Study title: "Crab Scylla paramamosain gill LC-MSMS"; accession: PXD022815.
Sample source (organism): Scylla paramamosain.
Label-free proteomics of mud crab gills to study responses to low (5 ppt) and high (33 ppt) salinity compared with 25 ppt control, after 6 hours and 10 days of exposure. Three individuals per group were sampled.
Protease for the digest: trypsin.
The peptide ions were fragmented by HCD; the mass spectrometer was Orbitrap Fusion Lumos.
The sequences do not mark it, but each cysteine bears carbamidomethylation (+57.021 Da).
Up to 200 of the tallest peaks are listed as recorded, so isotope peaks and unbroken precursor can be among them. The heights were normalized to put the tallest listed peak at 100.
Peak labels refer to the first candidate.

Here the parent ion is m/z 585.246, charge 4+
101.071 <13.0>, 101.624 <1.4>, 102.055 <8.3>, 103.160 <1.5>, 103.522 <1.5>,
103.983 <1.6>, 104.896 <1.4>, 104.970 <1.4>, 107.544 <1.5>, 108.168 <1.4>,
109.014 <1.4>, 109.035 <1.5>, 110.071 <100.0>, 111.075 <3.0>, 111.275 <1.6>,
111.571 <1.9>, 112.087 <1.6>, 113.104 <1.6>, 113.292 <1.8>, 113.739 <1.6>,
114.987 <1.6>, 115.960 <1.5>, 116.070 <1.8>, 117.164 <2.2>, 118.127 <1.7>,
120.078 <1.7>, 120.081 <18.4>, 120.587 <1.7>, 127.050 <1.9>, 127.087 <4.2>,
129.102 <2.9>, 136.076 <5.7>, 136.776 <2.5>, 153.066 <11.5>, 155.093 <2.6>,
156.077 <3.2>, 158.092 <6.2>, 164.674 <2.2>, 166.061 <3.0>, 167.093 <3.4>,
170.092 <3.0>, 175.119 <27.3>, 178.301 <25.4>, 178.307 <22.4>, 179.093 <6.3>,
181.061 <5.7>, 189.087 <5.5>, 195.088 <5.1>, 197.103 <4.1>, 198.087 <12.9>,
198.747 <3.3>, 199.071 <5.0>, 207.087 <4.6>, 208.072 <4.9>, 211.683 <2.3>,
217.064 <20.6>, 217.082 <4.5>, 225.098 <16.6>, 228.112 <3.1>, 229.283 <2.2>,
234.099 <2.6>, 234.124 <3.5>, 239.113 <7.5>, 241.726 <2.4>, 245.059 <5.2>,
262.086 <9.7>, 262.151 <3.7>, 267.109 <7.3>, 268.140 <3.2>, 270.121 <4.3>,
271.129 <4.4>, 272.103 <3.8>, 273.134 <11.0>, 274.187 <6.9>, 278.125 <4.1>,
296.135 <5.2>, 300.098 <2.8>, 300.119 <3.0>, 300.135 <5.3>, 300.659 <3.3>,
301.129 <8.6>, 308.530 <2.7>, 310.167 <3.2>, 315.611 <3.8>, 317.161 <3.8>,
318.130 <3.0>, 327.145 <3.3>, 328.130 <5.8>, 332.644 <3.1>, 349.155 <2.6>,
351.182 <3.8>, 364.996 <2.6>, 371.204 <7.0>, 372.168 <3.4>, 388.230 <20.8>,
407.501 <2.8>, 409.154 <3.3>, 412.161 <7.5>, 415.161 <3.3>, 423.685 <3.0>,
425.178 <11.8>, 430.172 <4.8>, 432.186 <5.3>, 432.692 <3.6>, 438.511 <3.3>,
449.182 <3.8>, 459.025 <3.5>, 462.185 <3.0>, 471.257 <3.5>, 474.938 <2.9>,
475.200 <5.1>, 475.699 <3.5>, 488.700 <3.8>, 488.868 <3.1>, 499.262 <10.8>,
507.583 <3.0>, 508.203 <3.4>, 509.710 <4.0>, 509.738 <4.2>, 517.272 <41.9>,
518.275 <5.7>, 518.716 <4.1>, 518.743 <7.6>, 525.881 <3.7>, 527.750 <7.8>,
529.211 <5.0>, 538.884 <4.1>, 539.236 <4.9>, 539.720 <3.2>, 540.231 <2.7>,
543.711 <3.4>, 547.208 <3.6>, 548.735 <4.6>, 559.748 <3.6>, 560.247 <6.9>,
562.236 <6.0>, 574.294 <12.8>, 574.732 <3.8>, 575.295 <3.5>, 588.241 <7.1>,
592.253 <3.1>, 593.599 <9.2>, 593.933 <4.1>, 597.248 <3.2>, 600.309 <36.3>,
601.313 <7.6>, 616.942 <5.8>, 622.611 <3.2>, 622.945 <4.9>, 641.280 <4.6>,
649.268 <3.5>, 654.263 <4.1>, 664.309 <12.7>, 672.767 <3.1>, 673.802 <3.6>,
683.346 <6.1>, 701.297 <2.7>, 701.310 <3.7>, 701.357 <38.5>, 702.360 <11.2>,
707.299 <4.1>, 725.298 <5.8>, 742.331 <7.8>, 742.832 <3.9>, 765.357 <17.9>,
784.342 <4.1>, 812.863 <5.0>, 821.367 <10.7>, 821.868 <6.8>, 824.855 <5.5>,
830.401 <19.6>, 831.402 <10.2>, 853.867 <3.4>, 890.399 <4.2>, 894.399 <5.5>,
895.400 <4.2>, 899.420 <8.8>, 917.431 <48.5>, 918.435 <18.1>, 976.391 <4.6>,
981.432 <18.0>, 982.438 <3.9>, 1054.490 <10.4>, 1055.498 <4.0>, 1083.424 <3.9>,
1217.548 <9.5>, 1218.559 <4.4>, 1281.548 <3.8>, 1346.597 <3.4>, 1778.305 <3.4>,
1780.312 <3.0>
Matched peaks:
- imm E, 102.055
- imm H, 110.071
- imm H isotope, 111.075
- imm R-NH3, 112.087
- imm F, 120.081
- imm Y, 136.076
- y1-NH3+, 158.092
- y1+, 175.119
- b2-CH4SO+, 198.087
- b2-NH3+, 245.059
- b2+, 262.086
- y2+, 274.187
- internal HGT-H2O, 278.125
- internal HGT, 296.135
- internal SET-H2O, 300.119
- internal SET, 318.130
- y3-NH3+, 371.204
- internal FSH, 372.168
- y3+, 388.230
- b10+++, 407.501
- b3+, 409.154
- internal HEY-H2O, 412.161
- internal GTHE, 425.178
- internal HEY, 430.172
- b4-CH4SO+, 432.186
- y4-H2O+, 499.262
- y4+, 517.272
- y4+ isotope, 518.275
- y9-CH4SO++, 527.750
- b9++, 529.211
- y9++, 559.748
- y5-CH4SO+, 600.309
- y5-CH4SO+ isotope, 601.313
- y10++, 641.280
- y5+, 664.309
- y6-CH4SO+, 701.357
- y6-CH4SO+ isotope, 702.360
- y6+, 765.357
- y13++, 824.855
- y7-CH4SO+, 830.401
- y7-CH4SO+ isotope, 831.402
- y7+, 894.399
- y7+ isotope, 895.400
- y8-CH4SO+, 917.431
- y8-CH4SO+ isotope, 918.435
- y8+, 981.432
- y8+ isotope, 982.438
- y9-CH4SO+, 1054.490
- y9-CH4SO+ isotope, 1055.498
- y10-CH4SO+, 1217.548
- y10-CH4SO+ isotope, 1218.559
- y10+, 1281.548
- y11-CH4SO+, 1346.597
Possible peptides: {"M[+15.9949]NFSHGTHEYHSETM[+15.9949]ENVR": 0.99}
PTMs: oxidation on M1 and oxidation on M15
Chemical formula: C96H140N30O35S2
Bond coverage: 13 of 18
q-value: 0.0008
Protein match: Pyruvate kinase (O3P69_019659, A0AAW0SXD5)
Organism: Scylla paramamosain